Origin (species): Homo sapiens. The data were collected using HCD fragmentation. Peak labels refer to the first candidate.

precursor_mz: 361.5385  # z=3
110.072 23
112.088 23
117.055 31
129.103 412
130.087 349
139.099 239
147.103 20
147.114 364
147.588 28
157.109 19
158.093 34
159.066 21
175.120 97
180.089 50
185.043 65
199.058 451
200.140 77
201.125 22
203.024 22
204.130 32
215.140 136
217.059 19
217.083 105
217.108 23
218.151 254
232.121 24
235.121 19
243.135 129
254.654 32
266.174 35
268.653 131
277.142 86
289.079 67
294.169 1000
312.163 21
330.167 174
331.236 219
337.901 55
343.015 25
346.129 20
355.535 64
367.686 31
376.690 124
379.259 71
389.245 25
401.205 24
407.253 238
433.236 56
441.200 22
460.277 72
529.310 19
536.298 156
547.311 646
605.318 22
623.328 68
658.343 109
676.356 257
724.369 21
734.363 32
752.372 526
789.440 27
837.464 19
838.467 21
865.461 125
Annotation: 110.07 (imm(H)), 112.09 (imm(R-NH3)), 129.10 (y1-H2O), 130.09 (y1-NH3), 147.11 (y1), 147.59 (b2 2+), 200.14 (y2-H2O), 201.13 (y2-NH3), 204.13 (b3 2+), 215.14 (internal-LE-CO), 217.08 (internal-ES), 218.15 (y2), 243.14 (internal-LE), 266.17 (a2), 268.65 (b4 2+), 277.14 (b2-NH3), 294.17 (b2), 330.17 (y6-NH3 2+), 331.24 (y3), 346.13 (internal-ESE), 355.54 (prec-H2O 3+), 367.69 (b6-H2O 2+), 376.69 (b6 2+), 379.26 (a3), 389.25 (b3-H2O), 401.21 (internal-SELA), 407.25 (b3), 433.24 (b7 2+), 460.28 (y4), 536.30 (b4), 547.31 (y5), 605.32 (b5-H2O), 623.33 (b5), 658.34 (y6-H2O), 676.36 (y6), 734.36 (b6-H2O), 752.37 (b6), 789.44 (y7), 837.46 (a7), 865.46 (b7)
Ranking:
#1 RHLESELAK (0.99)
Modifications: none
Formula: C46H79N15O15
Error: +5.2 ppm
Cleavages seen: 7 of 8
Protein match: Protein Aster-B (GRAMD1B, Q3KR37)
Protein positions: 529-537
Species: Homo sapiens
Neutral mass: 1081.594 Da